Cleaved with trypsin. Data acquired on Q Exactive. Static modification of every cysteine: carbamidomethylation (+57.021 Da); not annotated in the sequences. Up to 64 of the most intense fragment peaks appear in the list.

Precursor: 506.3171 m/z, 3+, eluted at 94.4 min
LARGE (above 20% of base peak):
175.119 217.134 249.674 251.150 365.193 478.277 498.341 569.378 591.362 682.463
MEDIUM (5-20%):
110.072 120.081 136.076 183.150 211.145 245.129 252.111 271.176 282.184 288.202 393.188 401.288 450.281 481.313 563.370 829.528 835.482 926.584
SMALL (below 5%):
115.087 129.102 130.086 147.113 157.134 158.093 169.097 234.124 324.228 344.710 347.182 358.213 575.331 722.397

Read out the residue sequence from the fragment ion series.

Precursor at m/z 506.3171 and 3+, hence neutral mass 1515.929 Da.

y series, C-terminal end first, starting from the mass of water plus a proton (19.018):
y1 175.119: +156.101 = R
y2 288.202: +113.083 = L/I
y3 401.288: +113.086 = L/I
y4 498.341: +97.053 = P
y5 569.378: +71.037 = A
y6 682.463: +113.085 = L/I
y7 829.528: +147.065 = F
y8 926.584: +97.056 = P
MH+ - last y ion: 590.35 = a gap, not read here

b ions, from the N-terminus, starting at a proton (1.007):
b2 251.150: +250.143 = a mass that would fit H + L/I
b3 365.193: +114.043 = N
b4 478.277: +113.084 = L/I
b5 591.362: +113.085 = L/I
b7 835.482: +244.120 = a mass that would fit F + P, or L/I + M

Together the steps give <gap 250.143>NLLPFLAPLLR, with each open stretch written as its mass. I and L are not distinguished.

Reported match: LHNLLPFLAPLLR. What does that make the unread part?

250.143 = LH (calculated 250.143)
Peptide mass: 1515.929 Da (calculated).

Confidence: near certain
Fragment annotation: 110.072 Imm-H | 120.081 Imm-F | 158.093 y1-NH3 | 169.097 int(AP) | 175.119 y1 | 183.150 int(LP-CO) | 211.145 int(LP) | 217.134 int(PF-CO) | 245.129 int(PF) | 249.674 y4++ | 251.150 b2 | 252.111 int(HN) | 271.176 y2-NH3 | 282.184 int(LAP) | 288.202 y2 | 324.228 int(LLP) | 344.710 b6++ | 347.182 b3-H2O | 358.213 int(LPF) | 365.193 b3 | 401.288 y3 | 450.281 a4 | 478.277 b4 | 481.313 y4-NH3 | 498.341 y4 | 563.370 a5 | 569.378 y5 | 591.362 b5 | 682.463 y6 | 829.528 y7 | 835.482 b7 | 926.584 y8